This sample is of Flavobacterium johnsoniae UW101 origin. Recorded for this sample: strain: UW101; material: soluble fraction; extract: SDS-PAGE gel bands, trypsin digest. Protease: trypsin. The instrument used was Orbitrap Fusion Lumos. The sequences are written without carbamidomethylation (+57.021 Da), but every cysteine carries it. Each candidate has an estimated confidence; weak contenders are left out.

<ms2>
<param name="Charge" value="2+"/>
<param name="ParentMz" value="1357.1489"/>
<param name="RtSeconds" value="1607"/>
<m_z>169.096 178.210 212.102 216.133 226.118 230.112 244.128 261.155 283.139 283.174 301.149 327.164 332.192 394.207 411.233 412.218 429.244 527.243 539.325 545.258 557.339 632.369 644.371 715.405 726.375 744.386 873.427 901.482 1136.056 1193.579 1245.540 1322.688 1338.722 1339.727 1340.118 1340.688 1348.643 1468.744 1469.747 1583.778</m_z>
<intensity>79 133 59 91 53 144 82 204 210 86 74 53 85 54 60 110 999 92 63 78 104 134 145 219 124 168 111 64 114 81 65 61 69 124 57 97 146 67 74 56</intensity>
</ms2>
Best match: AGTVDTKAEQEDKFYEWASKPANK 99%
Mods: none
Molecular formula: C120H181N31O41
Bond coverage: 14 of 23
Protein: Dipeptidyl-peptidase (Fjoh_0416, A5FMW8)
Location: 341-364
Taxon: Flavobacterium johnsoniae
Matched peaks:
int PA	169.096
b3-18	212.102
int SK	216.133
b3	230.112
y2-17	244.128
y2	261.155
int PAN	283.139
y3	332.192
y4-18	411.233
y4-17	412.218
y4	429.244
b6-18	527.243
b6	545.258
y5	557.339
y6	644.371
y7	715.405
b8-18	726.375
b8	744.386
b9	873.427
y8	901.482
y10	1193.579
p-17^2	1348.643
y12	1468.744
y12+i	1469.747
y13	1583.778